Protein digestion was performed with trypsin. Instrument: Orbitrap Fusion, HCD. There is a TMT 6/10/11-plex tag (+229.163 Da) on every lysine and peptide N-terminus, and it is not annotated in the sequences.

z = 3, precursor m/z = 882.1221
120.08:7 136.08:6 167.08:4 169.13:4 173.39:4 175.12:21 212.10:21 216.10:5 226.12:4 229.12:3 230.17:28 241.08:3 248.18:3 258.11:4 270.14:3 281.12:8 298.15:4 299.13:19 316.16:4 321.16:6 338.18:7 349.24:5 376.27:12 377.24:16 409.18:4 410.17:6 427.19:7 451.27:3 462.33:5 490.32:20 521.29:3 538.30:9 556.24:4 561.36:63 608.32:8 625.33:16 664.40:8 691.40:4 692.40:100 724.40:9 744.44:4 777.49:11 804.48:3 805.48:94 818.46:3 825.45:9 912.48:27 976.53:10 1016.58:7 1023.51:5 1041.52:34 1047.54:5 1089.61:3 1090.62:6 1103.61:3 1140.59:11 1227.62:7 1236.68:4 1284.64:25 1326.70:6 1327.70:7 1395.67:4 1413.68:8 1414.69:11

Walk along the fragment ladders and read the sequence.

Neutral mass 2643.344 Da (precursor m/z 882.1221, 3+).

y fragments, read from the C-terminus, starting with one water and one proton (19.018):
y1 175.12: +156.10 = R
y2 338.18: +163.06 = Y
y3 451.27: +113.09 = L/I
y4 538.30: +87.03 = S
y5 625.33: +87.03 = S
y6 724.40: +99.07 = V
y7 825.45: +101.05 = T
y8 912.48: +87.03 = S
y9 1041.52: +129.04 = E
y10 1140.59: +99.07 = V
y11 1227.62: +87.03 = S
y12 1284.64: +57.02 = G
y13 1413.68: +129.04 = E
MH+ - last y ion: 1230.67 = a stretch that the mass alone does not identify

b ladder, starting at 1.007 for a proton, read from the N-terminus:
b1 377.24: +376.23 = F with the terminal +229.16
b2 490.32: +113.08 = L/I
b3 561.36: +71.04 = A
b4 692.40: +131.04 = M
b5 805.48: +113.08 = L/I
b7 1016.58: +211.10 = possibly N + P (order not shown)
b8 1103.61: +87.03 = S

Between the cleavages of b 1103.61 and y 1413.68, by the precursor mass: 128.07 = Q

The steps fix FLAML[211.10]SQEGSVESTVSSLYR, where a mass stands for residues that they leave open. L is written for L/I.

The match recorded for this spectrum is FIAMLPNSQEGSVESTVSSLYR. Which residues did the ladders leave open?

The gap of 211.10 is PN, calculated 211.096.
Whole peptide: calculated 2643.342 Da, measured 2643.344.

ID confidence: 99%
Labelled peaks:
- 175.12: y1 +R
- 338.18: y2 +Y
- 451.27: y3 +L
- 538.30: y4 +S
- 625.33: y5 +S
- 724.40: y6 +V
- 825.45: y7 +T
- 912.48: y8 +S
- 1041.52: y9 +E
- 1140.59: y10 +V
- 1227.62: y11 +S
- 1284.64: y12 +G
- 1413.68: y13 +E
- 377.24: b1 +F
- 490.32: b2 +I
- 561.36: b3 +A
- 692.40: b4 +M
- 805.48: b5 +L
- 1016.58: b7 +PN
- 1103.61: b8 +S
- 321.16: y2-NH3
- 1023.51: y9-H2O
- 1395.67: y13-H2O
- 349.24: a1
- 462.33: a2
- 664.40: a4
- 777.49: a5
- 212.10: int PN
- 216.10: int SQ
- 229.12: int VE
- 258.11: int QE
- 281.12: int PNS-H2O
- 299.13: int PNS
- 427.19: int PNSQ
- 556.24: int PNSQE
- 120.08: imm. F
- 136.08: imm. Y
- 230.17: cleaved tag
- 1414.69: y13 isotope